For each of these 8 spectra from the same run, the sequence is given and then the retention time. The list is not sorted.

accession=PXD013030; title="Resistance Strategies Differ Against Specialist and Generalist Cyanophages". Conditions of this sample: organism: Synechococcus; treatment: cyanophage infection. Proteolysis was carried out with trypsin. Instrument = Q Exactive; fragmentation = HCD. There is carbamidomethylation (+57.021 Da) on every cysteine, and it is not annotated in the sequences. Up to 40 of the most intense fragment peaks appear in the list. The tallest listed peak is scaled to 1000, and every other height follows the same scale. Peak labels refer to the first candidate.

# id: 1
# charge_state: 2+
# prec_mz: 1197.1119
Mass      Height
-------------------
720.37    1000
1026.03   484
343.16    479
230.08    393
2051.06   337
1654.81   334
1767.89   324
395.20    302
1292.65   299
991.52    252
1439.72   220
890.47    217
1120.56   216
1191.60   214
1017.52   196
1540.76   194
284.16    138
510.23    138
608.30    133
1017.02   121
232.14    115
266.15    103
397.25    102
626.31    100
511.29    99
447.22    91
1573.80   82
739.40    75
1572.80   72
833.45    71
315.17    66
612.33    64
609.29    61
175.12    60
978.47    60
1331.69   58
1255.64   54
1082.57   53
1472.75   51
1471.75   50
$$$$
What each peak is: 175.12 is y1 +R | 232.14 is y2 +G | 395.20 is y3 +Y | 510.23 is y4 +D | 720.37 is y6 +PI | 833.45 is y7 +L | 890.47 is y8 +G | 991.52 is y9 +T | 1120.56 is y10 +E | 1191.60 is y11 +A | 1292.65 is y12 +T | 1439.72 is y13 +F | 1540.76 is y14 +T | 1654.81 is y15 +N | 1767.89 is y16 +L | 2051.06 is y19 +PSV | 1026.03 is y19++ | 1082.57 is y20++ +I | 230.08 is b2 +ND | 343.16 is b3 +I | 626.31 is b6 +PSV | 739.40 is b7 +L | 1017.02 is y19-H2O++ | 1017.52 is y19-NH3++ | 608.30 is b6-H2O | 315.17 is a3 | 266.15 is PSV-H2O internal | 284.16 is PSV internal | 397.25 is IPSV internal | 612.33 is PSVLNT internal
Ranked matches:
#1 NDIPSVLNTFTAETGLPIDYGR: very likely, 90%
RT (min): 223.3

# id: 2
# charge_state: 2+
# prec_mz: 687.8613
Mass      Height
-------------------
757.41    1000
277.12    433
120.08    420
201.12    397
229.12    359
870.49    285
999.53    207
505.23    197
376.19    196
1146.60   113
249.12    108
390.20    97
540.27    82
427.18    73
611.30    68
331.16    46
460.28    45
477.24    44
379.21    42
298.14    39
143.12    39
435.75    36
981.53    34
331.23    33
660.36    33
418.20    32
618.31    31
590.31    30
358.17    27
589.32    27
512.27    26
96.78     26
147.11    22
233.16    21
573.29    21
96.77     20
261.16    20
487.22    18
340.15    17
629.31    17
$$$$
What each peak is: 147.11 is y1 +K | 331.23 is y3 +LA | 460.28 is y4 +E | 589.32 is y5 +E | 660.36 is y6 +A | 757.41 is y7 +P | 379.21 is y7++ | 870.49 is y8 +L | 435.75 is y8++ | 999.53 is y9 +E | 1146.60 is y10 +F | 229.12 is b2 +DL | 376.19 is b3 +F | 505.23 is b4 +E | 618.31 is b5 +L | 981.53 is y9-H2O | 487.22 is b4-H2O | 201.12 is a2 | 477.24 is a4 | 590.31 is a5 | 233.16 is LF-CO internal | 249.12 is FE-CO internal | 261.16 is LF internal | 277.12 is FE internal | 298.14 is PAE internal | 390.20 is LFE internal | 427.18 is PAEE internal | 540.27 is PAEEL internal | 611.30 is PAEELA internal | 120.08 is imm. F
Ranked matches:
#1 DLFELPAEELAK: near certain, 99%
RT (min): 196.2

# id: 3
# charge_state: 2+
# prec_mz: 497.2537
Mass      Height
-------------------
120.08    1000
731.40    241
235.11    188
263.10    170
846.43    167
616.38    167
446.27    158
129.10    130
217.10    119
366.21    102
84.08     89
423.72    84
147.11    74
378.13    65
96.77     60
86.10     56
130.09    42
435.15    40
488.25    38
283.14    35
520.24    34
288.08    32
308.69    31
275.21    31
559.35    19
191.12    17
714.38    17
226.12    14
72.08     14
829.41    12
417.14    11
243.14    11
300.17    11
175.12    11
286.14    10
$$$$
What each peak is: 147.11 is y1 +K | 275.21 is y2 +K | 446.27 is y4 +GN | 559.35 is y5 +L | 616.38 is y6 +G | 308.69 is y6++ | 731.40 is y7 +D | 366.21 is y7++ | 846.43 is y8 +D | 423.72 is y8++ | 263.10 is b2 +FD | 378.13 is b3 +D | 435.15 is b4 +G | 129.10 is y1-H2O | 130.09 is y1-NH3 | 714.38 is y7-NH3 | 829.41 is y8-NH3 | 417.14 is b4-H2O | 235.11 is a2 | 488.25 is precursor-H2O++ | 243.14 is NK internal | 286.14 is DGL internal | 288.08 is DDG internal | 300.17 is GNK internal | 84.08 is imm. K-NH3 | 86.10 is imm. L/I | 120.08 is imm. F
Ranked matches:
#1 FDDGLGNKK: near certain, 99%
RT (min): 55.0

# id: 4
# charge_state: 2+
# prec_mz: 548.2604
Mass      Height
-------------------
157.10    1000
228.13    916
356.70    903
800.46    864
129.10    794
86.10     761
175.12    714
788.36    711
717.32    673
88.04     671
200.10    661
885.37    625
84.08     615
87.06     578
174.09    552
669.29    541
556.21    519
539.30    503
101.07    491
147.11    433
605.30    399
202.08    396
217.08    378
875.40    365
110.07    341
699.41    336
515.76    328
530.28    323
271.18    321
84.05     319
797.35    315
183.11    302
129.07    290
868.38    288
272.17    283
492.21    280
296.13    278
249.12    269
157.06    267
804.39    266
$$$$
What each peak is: 147.11 is y1 +K | 556.21 is y4 +DM[+15.9949]M[+15.9949] | 669.29 is y5 +I | 797.35 is y6 +Q | 868.38 is y7 +A | 157.10 is b2 +VG | 228.13 is b3 +A | 492.21 is y4-CH4SO | 605.30 is y5-CH4SO | 804.39 is y7-CH4SO | 129.10 is a2 | 200.10 is GAA internal | 84.05 is imm. Q-NH3 | 84.08 is imm. K-NH3 | 86.10 is imm. L/I | 88.04 is imm. D | 101.07 is imm. Q
Ranked matches:
#1 VGAAQIDM[+15.9949]M[+15.9949]K: near certain, 99%
RT (min): 56.6

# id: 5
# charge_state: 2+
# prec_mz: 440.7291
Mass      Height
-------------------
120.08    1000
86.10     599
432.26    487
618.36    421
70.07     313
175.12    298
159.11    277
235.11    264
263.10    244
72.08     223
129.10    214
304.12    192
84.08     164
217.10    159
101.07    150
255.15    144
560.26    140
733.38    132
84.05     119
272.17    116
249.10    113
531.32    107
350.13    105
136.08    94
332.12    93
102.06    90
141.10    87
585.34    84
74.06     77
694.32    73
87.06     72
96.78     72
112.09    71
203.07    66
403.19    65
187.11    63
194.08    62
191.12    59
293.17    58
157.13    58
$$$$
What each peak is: 175.12 is y1 +R | 432.26 is y4 +GVT | 531.32 is y5 +V | 618.36 is y6 +S | 733.38 is y7 +D | 263.10 is b2 +FD | 350.13 is b3 +S | 332.12 is b3-H2O | 235.11 is a2 | 159.11 is SV-CO internal | 187.11 is SV internal | 203.07 is DS internal | 72.08 is imm. V | 74.06 is imm. T | 112.09 is imm. R-NH3 | 120.08 is imm. F
Ranked matches:
#1 FDSVGVTR: near certain, 99%
RT (min): 72.3

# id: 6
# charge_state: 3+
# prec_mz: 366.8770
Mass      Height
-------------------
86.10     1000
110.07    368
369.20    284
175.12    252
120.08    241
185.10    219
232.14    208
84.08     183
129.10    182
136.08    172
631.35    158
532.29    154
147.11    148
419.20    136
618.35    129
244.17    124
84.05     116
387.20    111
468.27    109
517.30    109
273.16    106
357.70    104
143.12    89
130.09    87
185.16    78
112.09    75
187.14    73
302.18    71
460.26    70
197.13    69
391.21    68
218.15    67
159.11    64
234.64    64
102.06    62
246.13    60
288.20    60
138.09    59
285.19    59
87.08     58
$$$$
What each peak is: 175.12 is y1 +R | 232.14 is y2 +G | 369.20 is y3 +H | 185.10 is y3++ | 468.27 is y4 +V | 234.64 is y4++ | 273.16 is y7+++ +HLV | 419.20 is b4 | 532.29 is b5 +L | 631.35 is b6 +V | 84.05 is a1 | 391.21 is a4 | 86.10 is imm. L/I | 110.07 is imm. H | 112.09 is imm. R-NH3
Ranked matches:
#1 [-17.0265]-QGLHLVVHGR: near certain, 99%
RT (min): 96.8

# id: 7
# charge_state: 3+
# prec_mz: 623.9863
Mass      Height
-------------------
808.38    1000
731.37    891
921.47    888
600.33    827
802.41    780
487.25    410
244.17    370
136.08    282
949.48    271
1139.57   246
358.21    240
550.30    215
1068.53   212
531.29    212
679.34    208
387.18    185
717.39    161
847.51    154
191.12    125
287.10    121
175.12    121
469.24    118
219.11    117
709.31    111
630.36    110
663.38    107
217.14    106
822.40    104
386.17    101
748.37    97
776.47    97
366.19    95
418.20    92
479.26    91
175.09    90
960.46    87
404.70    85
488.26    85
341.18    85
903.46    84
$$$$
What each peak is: 244.17 is y2 +PK | 358.21 is y3 +N | 487.25 is y4 +E | 600.33 is y5 +I | 731.37 is y6 +M | 366.19 is y6++ | 802.41 is y7 +A | 949.48 is y8 +F | 479.26 is b4 | 550.30 is b5 +A | 679.34 is b6 +E | 808.38 is b7 +E | 404.70 is b7++ | 921.47 is b8 +I | 1068.53 is b9 +F | 1139.57 is b10 +A | 341.18 is y3-NH3 | 469.24 is y4-H2O | 903.46 is b8-H2O | 191.12 is FA-CO internal | 219.11 is FA internal
Ranked matches:
#1 VLEHAEEIFAMIENPK: near certain, 99%
RT (min): 197.3

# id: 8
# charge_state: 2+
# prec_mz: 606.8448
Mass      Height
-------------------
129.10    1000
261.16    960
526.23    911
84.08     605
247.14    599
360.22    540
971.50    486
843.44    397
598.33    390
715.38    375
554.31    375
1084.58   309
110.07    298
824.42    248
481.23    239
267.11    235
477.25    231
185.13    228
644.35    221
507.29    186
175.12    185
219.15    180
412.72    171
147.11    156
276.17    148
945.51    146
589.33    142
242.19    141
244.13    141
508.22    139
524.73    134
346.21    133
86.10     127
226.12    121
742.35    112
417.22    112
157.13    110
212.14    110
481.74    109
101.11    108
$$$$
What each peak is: 175.12 is y1 +R | 417.22 is y3 +QN | 644.35 is y5 +NL | 715.38 is y6 +A | 843.44 is y7 +Q | 971.50 is y8 +Q | 1084.58 is y9 +L | 242.19 is b2 +KL | 276.17 is b5-H2O++ | 101.11 is a1 | 598.33 is precursor-NH3++ | 84.08 is imm. K-NH3 | 86.10 is imm. L/I
Ranked matches:
#1 KLQQANLQNR: near certain, 99%
RT (min): 48.4